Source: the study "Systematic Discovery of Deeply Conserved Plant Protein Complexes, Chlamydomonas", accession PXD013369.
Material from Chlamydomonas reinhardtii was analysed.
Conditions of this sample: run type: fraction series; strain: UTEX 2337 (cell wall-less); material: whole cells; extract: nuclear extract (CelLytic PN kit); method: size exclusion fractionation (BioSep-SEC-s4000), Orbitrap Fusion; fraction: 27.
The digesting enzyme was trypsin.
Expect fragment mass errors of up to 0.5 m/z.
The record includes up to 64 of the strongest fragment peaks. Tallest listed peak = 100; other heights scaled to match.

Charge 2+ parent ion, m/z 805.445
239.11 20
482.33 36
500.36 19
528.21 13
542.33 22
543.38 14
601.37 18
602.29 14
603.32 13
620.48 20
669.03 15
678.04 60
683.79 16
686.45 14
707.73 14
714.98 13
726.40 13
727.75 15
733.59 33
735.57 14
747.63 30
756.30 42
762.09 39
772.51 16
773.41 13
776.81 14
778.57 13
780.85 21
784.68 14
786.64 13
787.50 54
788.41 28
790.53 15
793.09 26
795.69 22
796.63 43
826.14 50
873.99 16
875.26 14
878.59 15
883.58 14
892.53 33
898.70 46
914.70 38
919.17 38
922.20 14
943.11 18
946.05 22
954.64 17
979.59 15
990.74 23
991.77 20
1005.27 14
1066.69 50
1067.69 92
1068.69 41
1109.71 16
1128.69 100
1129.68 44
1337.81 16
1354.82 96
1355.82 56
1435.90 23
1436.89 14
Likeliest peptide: VRPEGPQLISQMVR, near certain
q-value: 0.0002
Protein match: Glycerol-3-phosphate dehydrogenase [NAD(+)] (CHLRE_10g421700v5, A0A2K3D977)
Species: Chlamydomonas reinhardtii
Neutral mass: 1608.875 Da
Stretches of unproven order: P3-E4, G5-L8, S10-V13
Matched peaks:
b4	482.33
y5	620.48
b12^2+ or y12-18^2+	669.03
y12^2+	678.04
y6	733.59
y13^2+	756.30
parent-18^2+	796.63
b9	990.74
y10	1128.69
y10 13C	1129.68
y12-17	1337.81
y12	1354.82
y12 13C	1355.82
b13	1435.90
b13 13C	1436.89